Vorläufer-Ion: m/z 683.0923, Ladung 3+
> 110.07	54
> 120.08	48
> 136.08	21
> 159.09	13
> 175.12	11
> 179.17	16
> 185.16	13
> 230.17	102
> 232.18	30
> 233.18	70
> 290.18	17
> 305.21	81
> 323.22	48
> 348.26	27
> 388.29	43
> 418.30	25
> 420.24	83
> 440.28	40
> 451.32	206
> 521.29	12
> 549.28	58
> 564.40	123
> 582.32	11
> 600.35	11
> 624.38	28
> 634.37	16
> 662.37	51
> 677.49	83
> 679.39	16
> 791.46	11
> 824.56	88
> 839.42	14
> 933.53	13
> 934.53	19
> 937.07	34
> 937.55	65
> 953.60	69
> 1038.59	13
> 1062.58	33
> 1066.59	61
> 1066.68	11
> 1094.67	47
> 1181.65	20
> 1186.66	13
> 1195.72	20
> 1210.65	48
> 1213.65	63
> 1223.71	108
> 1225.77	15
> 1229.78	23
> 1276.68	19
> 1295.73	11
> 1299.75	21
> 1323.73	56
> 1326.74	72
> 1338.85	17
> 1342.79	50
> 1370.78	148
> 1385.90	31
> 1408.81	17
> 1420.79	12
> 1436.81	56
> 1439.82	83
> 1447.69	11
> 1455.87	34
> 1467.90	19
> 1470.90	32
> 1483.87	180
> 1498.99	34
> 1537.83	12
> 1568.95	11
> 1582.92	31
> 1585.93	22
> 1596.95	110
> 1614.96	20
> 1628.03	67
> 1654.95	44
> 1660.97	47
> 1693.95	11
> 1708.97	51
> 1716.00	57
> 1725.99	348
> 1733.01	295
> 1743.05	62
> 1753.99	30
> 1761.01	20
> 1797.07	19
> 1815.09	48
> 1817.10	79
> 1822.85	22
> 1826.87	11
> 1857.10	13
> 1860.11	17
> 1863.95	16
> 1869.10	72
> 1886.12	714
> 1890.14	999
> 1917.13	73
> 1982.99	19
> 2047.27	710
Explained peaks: 451.32: y1 | 564.40: y2 | 677.49: y3 | 824.56: y4 | 953.60: y5 | 1385.90: y6 | 1498.99: y7 | 1628.03: y8 | 420.24: b1 | 549.28: b2 | 662.37: b3 | 1094.67: b4 | 1223.71: b5 | 1370.78: b6 | 1483.87: b7 | 1596.95: b8 | 521.29: a2 | 634.37: a3 | 1066.68: a4 | 1195.72: a5 | 1342.79: a6 | 1455.87: a7 | 1568.95: a8 | 2047.27: precursor | 120.08: immonium F | 305.21: tag ion
Plausible peptides:
#1 (tmtpro)-DELK(tmtpro)EFLLK(tmtpro) [almost certain, 99%]
PTMs: a TMTpro tag on the N-terminus, a TMTpro tag on K4 and a TMTpro tag on K9
Molecular formula: C77[13C]21H162N14[15N]6O25
Calculated mass: 2046.2547 Da
Intensity explained: 35%
Bonds covered: 8 of 8
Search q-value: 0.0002
Residues the ladder does not order: none

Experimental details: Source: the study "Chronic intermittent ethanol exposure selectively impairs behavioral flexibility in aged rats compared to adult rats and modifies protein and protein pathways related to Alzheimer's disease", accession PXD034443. The sample originates from Rattus norvegicus. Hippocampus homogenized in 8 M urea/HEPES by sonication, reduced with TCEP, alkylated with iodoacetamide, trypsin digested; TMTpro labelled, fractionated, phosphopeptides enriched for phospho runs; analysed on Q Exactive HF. The sample: material: hippocampus; time: aged (70 weeks old at start); tmt mix: ethanol gavage and water gavage rats; fraction: 10. Proteins were cut into peptides with trypsin. The spectra were recorded on Q Exactive HF.